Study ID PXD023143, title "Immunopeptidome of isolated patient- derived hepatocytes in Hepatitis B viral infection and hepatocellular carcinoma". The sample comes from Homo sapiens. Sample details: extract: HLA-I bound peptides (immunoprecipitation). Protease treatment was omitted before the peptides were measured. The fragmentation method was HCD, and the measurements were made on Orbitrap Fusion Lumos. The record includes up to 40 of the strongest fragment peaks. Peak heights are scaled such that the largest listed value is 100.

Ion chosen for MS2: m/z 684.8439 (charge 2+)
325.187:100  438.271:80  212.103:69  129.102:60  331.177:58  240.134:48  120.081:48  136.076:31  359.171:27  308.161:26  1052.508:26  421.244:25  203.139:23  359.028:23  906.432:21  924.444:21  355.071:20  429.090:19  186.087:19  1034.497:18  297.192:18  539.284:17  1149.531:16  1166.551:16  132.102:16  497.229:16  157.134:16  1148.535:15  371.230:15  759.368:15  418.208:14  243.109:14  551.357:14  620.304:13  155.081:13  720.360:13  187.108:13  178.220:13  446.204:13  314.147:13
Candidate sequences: {"EKLGEYGFQNAL": "99%"}
PTMs: none; Theoretical neutral mass: 1367.6721 Da; Share of listed intensity explained: 35%; Backbone bonds with an ion: 6 of 11; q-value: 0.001; Observed mass: 1367.673 Da
Fragment matches: 240.134 = b_2-H2O; 120.081 = imm. F; 136.076 = imm. Y; 1052.508 = b_9; 203.139 = y_2; 906.432 = b_8-H2O; 924.444 = b_8; 1034.497 = b_9-H2O; 539.284 = b_5-H2O; 1149.531 = b_10-NH3; 1166.551 = b_10; 132.102 = y_1; 1148.535 = b_10-H2O; 371.230 = b_3; 759.368 = b_7-H2O; 720.360 = b_6; 314.147 = internal QNA